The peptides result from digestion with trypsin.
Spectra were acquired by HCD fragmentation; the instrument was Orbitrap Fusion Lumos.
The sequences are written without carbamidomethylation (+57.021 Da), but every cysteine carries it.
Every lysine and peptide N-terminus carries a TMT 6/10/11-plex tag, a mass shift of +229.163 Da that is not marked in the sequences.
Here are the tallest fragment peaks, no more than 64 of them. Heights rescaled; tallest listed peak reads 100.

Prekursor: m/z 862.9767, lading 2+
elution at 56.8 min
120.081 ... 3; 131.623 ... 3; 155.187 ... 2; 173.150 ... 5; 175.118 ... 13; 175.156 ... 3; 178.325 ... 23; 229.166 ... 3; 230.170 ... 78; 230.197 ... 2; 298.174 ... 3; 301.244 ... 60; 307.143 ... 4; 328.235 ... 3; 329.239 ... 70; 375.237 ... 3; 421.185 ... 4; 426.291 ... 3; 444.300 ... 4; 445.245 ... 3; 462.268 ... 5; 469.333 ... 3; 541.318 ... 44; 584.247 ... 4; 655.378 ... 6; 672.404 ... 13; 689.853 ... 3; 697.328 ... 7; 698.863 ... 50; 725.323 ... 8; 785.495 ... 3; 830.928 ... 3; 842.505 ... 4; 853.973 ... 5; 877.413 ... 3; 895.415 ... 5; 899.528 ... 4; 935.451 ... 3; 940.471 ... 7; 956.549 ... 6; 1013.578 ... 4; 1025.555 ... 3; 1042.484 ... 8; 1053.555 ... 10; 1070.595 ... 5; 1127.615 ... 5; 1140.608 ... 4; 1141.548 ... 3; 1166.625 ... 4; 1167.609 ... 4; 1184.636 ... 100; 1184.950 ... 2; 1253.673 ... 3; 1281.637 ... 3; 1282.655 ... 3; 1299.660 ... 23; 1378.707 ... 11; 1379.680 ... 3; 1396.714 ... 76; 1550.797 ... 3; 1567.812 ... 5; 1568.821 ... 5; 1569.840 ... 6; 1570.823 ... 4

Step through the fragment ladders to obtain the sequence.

For the precursor at m/z 862.9767 in charge state 2+, the neutral mass is 1723.939 Da.

The y-ion series, read from the C-terminus, with a start of 19.018 (water plus a proton):
y1 175.118: +156.100 = R
y3 375.237: +200.119 = possibly L/I + S, or T + V
y4 462.268: +87.031 = S
y6 672.404: +210.136 = possibly L/I + P
y7 785.495: +113.091 = L/I
y8 842.505: +57.010 = G
y9 899.528: +57.023 = G
y10 956.549: +57.021 = G
y11 1013.578: +57.029 = G
y12 1070.595: +57.017 = G
y13 1127.615: +57.020 = G
y14 1184.636: +57.021 = G
y15 1299.660: +115.024 = tentatively D
y16 1396.714: +97.054 = P
From the last y ion to the whole peptide (MH+): 328.23 = V with the terminal +229.16

Here is the b series, read from the N-terminus and starting from a proton (1.007):
b1 329.239: +328.232 = V with the terminal +229.16
b2 426.291: +97.052 = P
b3 541.318: +115.027 = tentatively D
b? 940.471: +399.153 = a gap of unknown composition
b? 1053.555: +113.084 = L/I

So far the sequence reads VP{115.027}GGGGGGGL{210.136}S{200.119}R, with masses in place of the unread parts. Mass does not tell L from I, so L stands for either.

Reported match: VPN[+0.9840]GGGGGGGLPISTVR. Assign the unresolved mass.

N[+0.9840] weighs 115.027, for the gap of 115.027.
PI weighs 210.137, for the gap of 210.136.
TV weighs 200.116, for the gap of 200.119.
Calculated mass 1723.942 Da; observed 1723.939 Da.

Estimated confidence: firm, 99%
Fragment matches:
y1 175.118
cleaved tag 230.170
internal-PIS 298.174
a1 301.244
b1 329.239
y3 375.237
b2 426.291
y4-NH3 445.245
y4 462.268
b3 541.318
y6-NH3 655.378
y6 672.404
y16-H2O(2+) 689.853
y16(2+) 698.863
y7 785.495
y8 842.505
p-H2O(2+) 853.973
y9 899.528
b10 940.471
y10 956.549
y11 1013.578
a11 1025.555
b11 1053.555
y12 1070.595
y13 1127.615
y14-H2O 1166.625
y14-NH3 1167.609
y14 1184.636
y15-H2O 1281.637
y15-NH3 1282.655
y15 1299.660
y16-H2O 1378.707
y16-NH3 1379.680
y16 1396.714